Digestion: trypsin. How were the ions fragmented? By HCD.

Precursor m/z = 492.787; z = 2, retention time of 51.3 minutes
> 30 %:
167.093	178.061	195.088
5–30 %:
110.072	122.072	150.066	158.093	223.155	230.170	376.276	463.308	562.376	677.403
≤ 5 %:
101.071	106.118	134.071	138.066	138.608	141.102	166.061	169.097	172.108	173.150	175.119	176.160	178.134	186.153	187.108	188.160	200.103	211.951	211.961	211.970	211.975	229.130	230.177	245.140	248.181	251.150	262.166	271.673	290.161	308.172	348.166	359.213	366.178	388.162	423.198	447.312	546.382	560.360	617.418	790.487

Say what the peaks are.
- 376.276: y1+ +K(+229.16)
- 463.308: y2+ +S
- 562.376: y3+ +V
- 677.403: y4+ +D
- 790.487: y5+ +I
- 195.088: b2+ +GH
- 308.172: b3+ +I
- 423.198: b4+ +D
- 290.161: b3-H2O+
- 167.093: a2+
- 169.097: int. VS-H2O
- 187.108: int. VS
- 223.155: int. HI-CO
- 251.150: int. HI
- 366.178: int. HID
- 110.072: immonium H
- 230.170: intact tag

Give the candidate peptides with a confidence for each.
  GHIDVSK(+229.16) | good

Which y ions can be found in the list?
y1, y2, y3, y4 and y5.